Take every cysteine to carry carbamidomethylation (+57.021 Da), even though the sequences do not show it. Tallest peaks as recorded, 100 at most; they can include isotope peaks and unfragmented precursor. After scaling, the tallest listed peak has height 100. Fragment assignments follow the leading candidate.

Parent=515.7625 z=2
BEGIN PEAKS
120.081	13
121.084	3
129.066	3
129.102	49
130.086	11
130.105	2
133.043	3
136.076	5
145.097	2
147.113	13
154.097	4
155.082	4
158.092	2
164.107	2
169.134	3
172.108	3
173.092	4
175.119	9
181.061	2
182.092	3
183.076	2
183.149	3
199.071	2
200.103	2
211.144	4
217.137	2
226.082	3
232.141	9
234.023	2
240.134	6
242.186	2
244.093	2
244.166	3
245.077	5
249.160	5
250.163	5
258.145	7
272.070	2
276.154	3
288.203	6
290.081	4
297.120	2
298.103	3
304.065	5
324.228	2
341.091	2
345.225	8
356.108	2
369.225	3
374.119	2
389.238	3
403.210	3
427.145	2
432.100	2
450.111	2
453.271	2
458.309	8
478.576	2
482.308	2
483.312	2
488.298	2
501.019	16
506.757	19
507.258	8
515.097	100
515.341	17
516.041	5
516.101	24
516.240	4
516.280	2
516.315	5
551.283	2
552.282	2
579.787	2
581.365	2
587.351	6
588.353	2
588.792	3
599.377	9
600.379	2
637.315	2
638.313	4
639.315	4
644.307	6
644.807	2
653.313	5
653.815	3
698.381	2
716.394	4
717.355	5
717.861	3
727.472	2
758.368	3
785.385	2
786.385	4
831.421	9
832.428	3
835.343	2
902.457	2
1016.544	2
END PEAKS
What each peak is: 158.09 y1-NH3; 172.11 a2; 175.12 y1; 182.09 b2-H2O; 183.08 b2-NH3; 200.10 b2; 232.14 y2; 297.12 b3-H2O; 298.10 b3-NH3; 345.23 y3; 356.11 int(DEE-H2O); 374.12 int(DEE); 427.15 b4-NH3; 458.31 y4; 506.76 precursor-H2O++; 507.26 precursor-H2O++ isotope; 587.35 y5; 588.35 y5 isotope; 698.38 y6-H2O; 716.39 y6; 831.42 y7; 832.43 y7 isotope; 902.46 y8
Suggested sequence: QADEELLGR, probability 99%
Mods: none; Calculated mass: 1029.5091 Da; Precursor error: +1.3 ppm; Matched intensity: 20%; Cleavages seen: 8 of 8; Protein: Protein PAT1 homolog 2 (PATL2, C9JE40); Organism: Homo sapiens; Measured neutral mass: 1029.510 Da
Looks chimeric with: LKECCEKPLLEK (3+, m/z 516.27): 147.11 y1; 242.19 b2; 276.15 y2; 389.24 y3; 599.38 y5; 727.47 y6; 1016.54 y8

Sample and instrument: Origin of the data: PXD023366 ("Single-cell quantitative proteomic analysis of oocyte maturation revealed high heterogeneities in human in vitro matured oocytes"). Organism of origin: Homo sapiens. The sample: material: oocyte (single cell); time: metaphase II; treatment: in vivo maturation. Digestion of the proteins employed trypsin. Fragment spectra were generated by HCD and measured on Q Exactive HF.